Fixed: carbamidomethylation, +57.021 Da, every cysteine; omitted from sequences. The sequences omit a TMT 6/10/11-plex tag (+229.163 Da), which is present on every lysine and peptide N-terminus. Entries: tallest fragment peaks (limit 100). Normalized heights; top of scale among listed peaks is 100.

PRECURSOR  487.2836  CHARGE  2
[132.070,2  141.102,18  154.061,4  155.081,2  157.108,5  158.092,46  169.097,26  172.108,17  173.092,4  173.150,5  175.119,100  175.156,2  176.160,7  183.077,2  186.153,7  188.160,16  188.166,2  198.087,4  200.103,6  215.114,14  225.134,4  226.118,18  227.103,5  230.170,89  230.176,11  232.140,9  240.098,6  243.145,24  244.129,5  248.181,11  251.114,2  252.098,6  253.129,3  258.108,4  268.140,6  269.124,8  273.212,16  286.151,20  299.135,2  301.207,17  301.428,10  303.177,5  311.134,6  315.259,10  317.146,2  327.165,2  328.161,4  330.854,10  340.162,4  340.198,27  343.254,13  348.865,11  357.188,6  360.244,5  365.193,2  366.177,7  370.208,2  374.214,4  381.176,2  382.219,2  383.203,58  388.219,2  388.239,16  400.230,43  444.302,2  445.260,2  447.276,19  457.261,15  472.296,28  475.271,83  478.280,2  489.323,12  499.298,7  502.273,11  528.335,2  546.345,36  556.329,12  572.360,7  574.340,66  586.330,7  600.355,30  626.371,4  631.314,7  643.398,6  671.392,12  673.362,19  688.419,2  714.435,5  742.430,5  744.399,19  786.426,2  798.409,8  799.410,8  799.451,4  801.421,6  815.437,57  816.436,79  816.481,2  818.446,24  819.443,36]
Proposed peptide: ASSVPAGR 99%
Elemental formula: C38[13C]4H73N12[15N]O13; Monoisotopic mass: 972.5555 Da; Intensity explained: 56%; Bond coverage: 7 of 7; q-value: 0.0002; Source protein: ATP-dependent RNA helicase DDX54 (Ddx54, Q8K4L0); Protein positions: 804-811; Measured neutral mass: 972.553 Da; Residues whose order the peaks leave open: none
Peak assignments:
int PA-CO	141.102
y1-H2O	157.108
y1-NH3	158.092
int PA	169.097
y1	175.119
y2-NH3	215.114
int PAG	226.118
whole tag	230.170
y2	232.140
a1	273.212
y3-NH3	286.151
b1	301.207
y3	303.177
a2	360.244
y4-H2O	382.219
y4-NH3	383.203
b2	388.239
y4	400.230
a3	447.276
b3-H2O	457.261
b3	475.271
precursor-H2O++	478.280
y5	499.298
a4	546.345
b4-H2O	556.329
b4	574.340
y6	586.330
a5	643.398
b5	671.392
y7	673.362
a6	714.435
b6	742.430
b7	799.451

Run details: Sample organism: Mus musculus. Experimental condition: run type: fraction series; material: hippocampus; time: 12 months of age; extract: RIPA-insoluble fraction (8 M urea, 2% SDS); tmt mix: wild type and N40K transgenic; fraction: 30. Digestion enzyme: trypsin. Acquisition details: instrument Q Exactive HF, fragmentation HCD.